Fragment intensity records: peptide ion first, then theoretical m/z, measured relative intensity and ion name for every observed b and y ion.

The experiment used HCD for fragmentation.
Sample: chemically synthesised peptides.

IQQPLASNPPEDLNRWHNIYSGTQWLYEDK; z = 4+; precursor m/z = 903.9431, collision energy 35
147.113(21) [y1]
242.150(100) [b2]
262.140(42) [y2]
370.208(21) [b3]
391.182(15) [y3]
554.246(48) [y4]
667.330(30) [y5]
853.409(20) [y6]
877.413(4) [y14++]
921.105(5) [y22+++]
981.468(5) [y7]
1020.509(4) [b26+++]
1048.503(13) [y16++]
1049.504(8) [y26+++]
1056.025(4) [b18++]
1105.524(7) [y17++]
1139.537(5) [y9]
1226.569(12) [y10]
1237.614(5) [b21++]
1316.649(3) [b23++]
1332.628(8) [y21++]
1381.154(10) [y22++]
1389.632(11) [y11]

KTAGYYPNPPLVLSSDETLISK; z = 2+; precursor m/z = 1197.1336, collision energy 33
147.113(7) [y1]
230.150(4) [b2]
234.145(43) [y2]
301.187(4) [b3]
347.229(29) [y3]
358.208(4) [b4]
460.313(12) [y4]
521.272(38) [b5]
561.361(12) [y5]
601.814(4) [b11++]
651.348(7) [b12++]
684.335(100) [b6]
690.403(10) [y6]
701.395(1) [y13++]
707.890(5) [b13++]
749.922(22) [y14++]
751.406(2) [b14++]
781.388(10) [b7]
805.430(4) [y7]
852.436(3) [b16++]
855.470(5) [y16++]
892.462(6) [y8]
895.431(60) [b8]
916.957(3) [b17++]
937.001(5) [y17++]
967.481(5) [b18++]
979.494(13) [y9]
992.484(6) [b9]
1024.023(2) [b19++]
1089.536(1) [b10]
1092.578(11) [y10]
1191.647(6) [y11]
1202.620(6) [b11]
1301.689(9) [b12]
1304.731(1) [y12]
1401.784(4) [y13]
1414.773(5) [b13]
1498.836(16) [y14]

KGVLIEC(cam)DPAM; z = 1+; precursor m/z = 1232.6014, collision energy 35
186.124(5) [b2]
221.095(3) [y2]
285.192(26) [b3]
318.148(39) [y3]
398.276(77) [b4]
433.175(8) [y4]
511.360(72) [b5]
593.206(5) [y5]
640.403(36) [b6]
722.248(1) [y6]
800.433(16) [b7]
835.332(2) [y7]
915.460(100) [b8]
948.417(2) [y8]
1012.513(2) [b9]
1083.550(8) [b10]
1104.506(1) [y10]

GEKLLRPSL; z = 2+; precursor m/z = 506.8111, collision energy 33
132.102(3) [y1]
187.071(11) [b2]
219.134(2) [y2]
315.166(7) [b3]
316.187(21) [y3]
349.221(4) [b6++]
349.732(1) [y6++]
397.748(1) [b7++]
413.779(47) [y7++]
428.250(27) [b4]
441.264(5) [b8++]
472.288(33) [y4]
478.300(3) [y8++]
541.334(4) [b5]
585.372(98) [y5]
697.436(9) [b6]
698.456(100) [y6]
826.551(25) [y7]
881.520(1) [b8]

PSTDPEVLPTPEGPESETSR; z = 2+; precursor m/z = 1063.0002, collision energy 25
175.119(2) [y1]
185.092(2) [b2]
286.140(1) [b3]
363.199(2) [y3]
401.167(35) [b4]
498.219(2) [b5]
579.273(3) [y5]
627.262(9) [b6]
643.797(2) [y12++]
700.339(3) [y13++]
708.316(3) [y6]
726.330(30) [b7]
805.369(2) [y7]
839.415(56) [b8]
862.390(7) [y8]
862.921(29) [y16++]
936.467(2) [b9]
970.958(1) [y18++]
1014.474(2) [y19++]
1037.515(10) [b10]
1088.485(23) [y10]
1189.533(4) [y11]
1263.610(2) [b12]
1286.586(100) [y12]
1399.670(34) [y13]
1498.738(6) [y14]
1546.727(1) [b15]
1627.781(2) [y15]
1724.834(11) [y16]

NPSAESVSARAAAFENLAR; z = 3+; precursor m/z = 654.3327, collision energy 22
175.119(12) [y1]
212.103(45) [b2]
246.156(3) [y2]
299.135(8) [b3]
370.172(7) [b4]
375.201(6) [y6++]
410.719(4) [y7++]
473.283(6) [y4]
499.215(14) [b5]
500.246(3) [b10++]
535.765(9) [b11++]
559.807(6) [y10++]
571.283(20) [b12++]
595.325(18) [y11++]
602.326(17) [y5]
606.802(13) [b13++]
638.841(90) [y12++]
688.376(35) [y13++]
731.892(86) [y14++]
744.857(6) [b15++]
749.394(20) [y6]
796.413(100) [y15++]
820.431(22) [y7]
831.932(89) [y16++]
875.448(94) [y17++]
891.468(8) [y8]
923.974(7) [y18++]

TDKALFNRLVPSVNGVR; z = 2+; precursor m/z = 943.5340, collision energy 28
175.119(10) [y1]
331.209(2) [y3]
416.214(2) [b4]
679.389(2) [y12++]
728.405(6) [y7]
771.449(2) [y14++]
827.473(4) [y8]
835.497(100) [y15++]
940.557(4) [y9]
1059.595(2) [b9]
1158.663(7) [b10]
1711.949(2) [b16]

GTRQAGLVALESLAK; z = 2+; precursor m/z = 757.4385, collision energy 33
147.113(100) [y1]
159.076(10) [b2]
218.150(93) [y2]
315.178(27) [b3]
331.234(23) [y3]
392.227(13) [b8++]
418.266(59) [y4]
427.746(54) [b9++]
484.288(34) [b10++]
547.309(18) [y5]
548.809(23) [b11++]
571.295(12) [b6]
684.379(37) [b7]
684.386(37) [b14++]
731.430(23) [y7]
783.447(59) [b8]
830.498(13) [y8]
854.484(78) [b9]
967.568(36) [b10]
1096.611(42) [b11]
1183.643(48) [b12]
1296.727(41) [b13]
1367.764(32) [b14]

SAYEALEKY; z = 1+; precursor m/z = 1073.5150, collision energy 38
159.076(23) [b2]
182.081(4) [y1]
310.176(69) [y2]
322.140(100) [b3]
439.219(9) [y3]
451.182(70) [b4]
522.219(33) [b5]
623.340(3) [y5]
635.304(3) [b6]

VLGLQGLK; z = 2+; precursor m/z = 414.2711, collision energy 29
147.113(5) [y1]
213.160(12) [b2]
260.197(4) [y2]
270.181(2) [b3]
279.684(1) [y5++]
317.218(10) [y3]
364.737(3) [y7++]
445.277(7) [y4]
558.361(4) [y5]
615.382(100) [y6]
728.466(32) [y7]

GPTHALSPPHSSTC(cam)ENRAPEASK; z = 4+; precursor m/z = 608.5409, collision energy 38
147.113(74) [y1]
155.081(45) [b2]
234.145(55) [y2]
305.182(45) [y3]
381.201(61) [b8++]
393.188(24) [b4]
436.733(27) [y8++]
464.225(23) [b5]
531.277(23) [y5]
589.941(43) [y16+++]
664.341(58) [b7]
675.309(26) [y12++]
718.825(100) [y13++]
787.355(52) [y14++]
835.881(49) [y15++]
858.447(27) [b9]
884.408(64) [y16++]

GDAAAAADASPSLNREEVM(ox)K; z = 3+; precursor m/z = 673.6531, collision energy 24
147.113(1) [y1]
173.056(3) [b2]
244.093(29) [b3]
294.148(2) [y2]
315.130(26) [b4]
386.167(22) [b5]
393.217(1) [y3]
457.204(14) [b6]
522.259(1) [y4]
528.241(5) [b7]
609.811(9) [y10++]
643.268(2) [b8]
651.302(1) [y5]
653.327(11) [y11++]
688.846(24) [y12++]
746.359(39) [y13++]
781.878(79) [y14++]
817.396(100) [y15++]
852.915(84) [y16++]
888.433(18) [y17++]
921.446(1) [y7]
923.952(4) [y18++]
1218.615(2) [y10]

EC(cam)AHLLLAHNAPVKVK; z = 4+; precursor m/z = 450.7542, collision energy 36
147.113(100) [y1]
246.181(66) [y2]
285.702(8) [y5++]
374.276(39) [y3]
446.772(20) [y8++]
473.345(15) [y4]
482.290(6) [y9++]
498.177(18) [b4]
538.832(6) [y10++]
570.397(64) [y5]
580.287(5) [b10++]
611.261(14) [b5]
641.434(24) [y6]
755.477(32) [y7]
892.536(7) [y8]

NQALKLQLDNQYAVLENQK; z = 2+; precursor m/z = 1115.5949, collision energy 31
243.109(73) [b2]
275.171(11) [y2]
314.146(100) [b3]
389.214(35) [y3]
427.230(41) [b4]
518.257(38) [y4]
555.325(4) [b5]
631.341(69) [y5]
633.844(3) [b11++]
668.409(44) [b6]
730.409(19) [y6]
750.894(5) [b13++]
796.468(27) [b7]
801.446(21) [y7]
902.484(15) [y15++]
909.552(13) [b8]
959.026(4) [y16++]
964.510(13) [y8]
1024.579(14) [b9]
1206.611(14) [y10]
1321.638(11) [y11]
1434.722(11) [y12]
1562.781(5) [y13]